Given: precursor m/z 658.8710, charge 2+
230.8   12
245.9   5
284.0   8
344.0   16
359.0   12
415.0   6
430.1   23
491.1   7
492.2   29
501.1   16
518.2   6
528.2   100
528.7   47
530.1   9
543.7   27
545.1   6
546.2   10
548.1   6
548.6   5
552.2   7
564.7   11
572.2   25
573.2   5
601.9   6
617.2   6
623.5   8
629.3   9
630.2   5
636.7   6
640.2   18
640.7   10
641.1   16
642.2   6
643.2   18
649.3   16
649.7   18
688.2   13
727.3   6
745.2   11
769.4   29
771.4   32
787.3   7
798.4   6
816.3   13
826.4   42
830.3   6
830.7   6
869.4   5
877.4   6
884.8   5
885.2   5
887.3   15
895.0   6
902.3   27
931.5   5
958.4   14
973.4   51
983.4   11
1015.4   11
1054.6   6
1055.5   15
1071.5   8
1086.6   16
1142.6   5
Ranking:
  STLLMQAAAALAR - 99%
PTMs: none | Elemental formula: C56H101N17O17S | Theoretical neutral mass: 1315.7282 Da | Mass error: -0.6 ppm | Explained intensity: 46% | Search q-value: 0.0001 | Neutral mass: 1315.727 Da | Residues whose order the peaks leave open: S1-T2
Assigned peaks: 245.9 = y2, 359.0 = y3, 430.1 = y4, 501.1 = y5, 572.2 = y6, 643.2 = y7, 771.4 = y8, 902.3 = y9, 1015.4 = y10, 564.7 = y11(2+), 415.0 = b4, 546.2 = b5, 745.2 = b7, 816.3 = b8, 887.3 = b9, 958.4 = b10, 1071.5 = b11, 1142.6 = b12, 885.2 = y9-NH3, 284.0 = b3-H2O, 528.2 = b5-H2O, 727.3 = b7-H2O, 798.4 = b8-H2O, 869.4 = b9-H2O, 518.2 = a5, 649.7 = precursor-H2O(2+), 573.2 = y6 isotope

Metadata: The sample originates from Rhizobium cf. leguminosarum. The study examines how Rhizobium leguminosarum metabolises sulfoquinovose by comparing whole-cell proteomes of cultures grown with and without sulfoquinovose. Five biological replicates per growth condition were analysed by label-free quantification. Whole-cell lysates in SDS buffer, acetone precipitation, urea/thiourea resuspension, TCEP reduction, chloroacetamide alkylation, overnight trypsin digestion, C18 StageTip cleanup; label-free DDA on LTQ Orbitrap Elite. Conditions of this sample: material: whole cell lysate; treatment: sulfoquinovose. The peptides come from proteins digested with trypsin. Setup: LTQ Orbitrap Elite, CID. Fragment masses are of low resolution, good to about 0.5 m/z.